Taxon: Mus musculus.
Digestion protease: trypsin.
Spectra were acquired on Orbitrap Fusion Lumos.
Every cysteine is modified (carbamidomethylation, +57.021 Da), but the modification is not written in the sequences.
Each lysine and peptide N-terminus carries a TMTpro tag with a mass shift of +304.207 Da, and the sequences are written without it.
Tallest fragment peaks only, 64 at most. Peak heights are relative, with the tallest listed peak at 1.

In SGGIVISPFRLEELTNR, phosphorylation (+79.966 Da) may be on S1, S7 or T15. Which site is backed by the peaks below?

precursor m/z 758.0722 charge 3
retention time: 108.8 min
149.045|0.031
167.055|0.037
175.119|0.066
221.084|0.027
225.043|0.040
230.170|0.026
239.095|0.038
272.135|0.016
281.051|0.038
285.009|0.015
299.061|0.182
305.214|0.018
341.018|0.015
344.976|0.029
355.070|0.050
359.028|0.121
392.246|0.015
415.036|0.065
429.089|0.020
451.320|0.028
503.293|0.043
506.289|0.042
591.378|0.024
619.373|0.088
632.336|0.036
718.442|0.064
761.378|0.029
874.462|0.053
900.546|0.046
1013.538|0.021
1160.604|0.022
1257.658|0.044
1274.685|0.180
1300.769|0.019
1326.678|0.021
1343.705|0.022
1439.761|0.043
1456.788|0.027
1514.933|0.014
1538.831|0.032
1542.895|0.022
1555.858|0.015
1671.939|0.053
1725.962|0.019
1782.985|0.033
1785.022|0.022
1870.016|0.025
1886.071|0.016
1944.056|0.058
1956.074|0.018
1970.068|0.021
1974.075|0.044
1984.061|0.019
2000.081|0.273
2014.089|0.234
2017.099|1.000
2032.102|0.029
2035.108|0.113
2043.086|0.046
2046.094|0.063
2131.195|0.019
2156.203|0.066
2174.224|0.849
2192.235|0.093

A fit to b3 at 506.289, b4 at 619.373 and b5 at 718.442 is obtained with S7 and not with S1. When tested against y4 at 503.293, y7 at 874.462 and y10 at 1274.685, the placement at S7 holds and the placement at T15 does not. Result: site S7, SGGIVIS[Phospho]PFRLEELTNR.

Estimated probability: 99%
Identified fragments: y10 = 1274.69, b4 = 619.37, y1 = 175.12, b5 = 718.44, b13-H3PO4 = 1671.94, y7 = 874.46, b7-H3PO4 = 900.55, y10-NH3 = 1257.66, y4 = 503.29, b3 = 506.29, y5 = 632.34, y16-H3PO4 = 1782.99, y6 = 761.38, y12-H3PO4 = 1456.79, a4 = 591.38, y11-H3PO4 = 1343.71, y9-NH3 = 1160.60, b14-H3PO4 = 1785.02, b12-H3PO4 = 1542.90, y8-NH3 = 1013.54, y15-H3PO4 = 1725.96, b10-H3PO4 = 1300.77, b15 = 1984.06, whole tag = 305.21, b15-H3PO4 = 1886.07, y2-NH3 = 272.14, b1 = 392.25, y13-H3PO4 = 1555.86